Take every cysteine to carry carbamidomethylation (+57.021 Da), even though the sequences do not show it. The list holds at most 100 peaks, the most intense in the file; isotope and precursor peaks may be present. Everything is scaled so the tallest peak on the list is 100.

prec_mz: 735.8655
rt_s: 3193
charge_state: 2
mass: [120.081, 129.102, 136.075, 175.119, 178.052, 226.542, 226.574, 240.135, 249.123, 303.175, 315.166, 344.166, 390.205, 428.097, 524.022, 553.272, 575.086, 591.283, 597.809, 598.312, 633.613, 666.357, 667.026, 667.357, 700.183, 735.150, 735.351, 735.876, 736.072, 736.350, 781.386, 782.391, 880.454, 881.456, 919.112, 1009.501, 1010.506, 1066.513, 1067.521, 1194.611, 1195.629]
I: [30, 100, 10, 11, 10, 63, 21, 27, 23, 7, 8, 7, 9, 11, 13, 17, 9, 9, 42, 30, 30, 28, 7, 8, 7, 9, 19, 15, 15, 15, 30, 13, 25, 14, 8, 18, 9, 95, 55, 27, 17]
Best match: FEKGEVDIYSQR
ID confidence: 99%
Molecular formula: C65H99N17O22
Share of listed intensity explained: 56%
Bond coverage: 10 of 11
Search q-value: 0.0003
Termini: one end was not made by the enzyme
Order not shown by the fragments: F1-E2
Labelled peaks: 1066.513 = y9, 1067.521 = y9 13C, 597.809 = y10++, 781.386 = y6, 598.312 = y10++ 13C, 120.081 = Imm-F, 666.357 = y5, 1194.611 = y10, 880.454 = y7, 249.123 = a2, 1009.501 = y8, 553.272 = y4, 881.456 = y7 13C, 782.391 = y6 13C, 175.119 = y1, 136.075 = Imm-Y, 1010.506 = y8 13C, 591.283 = b5, 390.205 = y3, 315.166 = internal-EKG, 667.357 = y5 13C, 303.175 = y2

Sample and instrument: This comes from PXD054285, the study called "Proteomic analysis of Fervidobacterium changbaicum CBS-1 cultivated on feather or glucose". The sample was taken from Fervidobacterium changbaicum. The sample: strain: CBS-1; genome: CP026721. Digested with trypsin. MS used: Orbitrap Exploris 480.